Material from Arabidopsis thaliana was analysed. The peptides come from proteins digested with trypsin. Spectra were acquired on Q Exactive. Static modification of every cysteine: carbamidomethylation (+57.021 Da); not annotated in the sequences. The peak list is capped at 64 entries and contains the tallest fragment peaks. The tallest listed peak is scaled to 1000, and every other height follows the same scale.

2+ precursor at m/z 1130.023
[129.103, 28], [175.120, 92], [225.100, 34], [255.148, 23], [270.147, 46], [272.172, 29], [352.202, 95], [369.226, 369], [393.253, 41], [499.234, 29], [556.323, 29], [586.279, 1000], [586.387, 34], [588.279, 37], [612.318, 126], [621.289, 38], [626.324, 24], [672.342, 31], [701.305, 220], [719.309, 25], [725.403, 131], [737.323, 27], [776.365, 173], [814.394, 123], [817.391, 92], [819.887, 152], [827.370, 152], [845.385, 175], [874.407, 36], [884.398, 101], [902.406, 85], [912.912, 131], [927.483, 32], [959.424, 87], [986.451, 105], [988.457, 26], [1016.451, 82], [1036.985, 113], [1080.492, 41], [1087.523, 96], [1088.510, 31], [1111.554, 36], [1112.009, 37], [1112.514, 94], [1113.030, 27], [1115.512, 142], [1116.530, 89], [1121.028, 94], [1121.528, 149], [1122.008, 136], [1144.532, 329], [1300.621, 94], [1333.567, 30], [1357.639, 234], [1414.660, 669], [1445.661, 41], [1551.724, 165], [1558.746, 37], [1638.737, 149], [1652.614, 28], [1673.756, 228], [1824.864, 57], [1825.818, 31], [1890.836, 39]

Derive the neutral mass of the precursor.
M = (m/z − 1.00728) × 2 = 2258.031 Da.

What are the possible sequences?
{"VSTFGESHGGGVGCIIDGCPPR": "99%"}

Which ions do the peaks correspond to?
175.12 y1; 225.10 internal SH; 255.15 y2-NH3; 270.15 b3-H2O; 272.17 y2; 352.20 y3-NH3; 369.23 y3; 586.28 y5; 621.29 b6; 701.31 y6; 776.37 y15^2; 814.39 y7; 817.39 a8; 819.89 y16^2; 827.37 b8-H2O; 845.39 b8; 874.41 a9; 884.40 y17^2; 902.41 b9; 912.91 y18^2; 927.48 y8; 959.42 b10; 986.45 y19^2; 988.46 a11; 1016.45 b11; 1036.99 y20^2; 1080.49 y21^2; 1087.52 y9; 1115.51 b12; 1121.03 parent-H2O^2; 1121.53 parent-NH3^2; 1144.53 y10; 1300.62 y12; 1357.64 y13; 1414.66 y14; 1445.66 b15; 1551.72 y15; 1558.75 b16; 1638.74 y16; 1673.76 b17; 1890.84 b19

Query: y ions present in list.
y1, y2, y3, y5, y6, y7, y8, y9, y10, y12, y13, y14, y15, y16, y17, y18, y19, y20 and y21.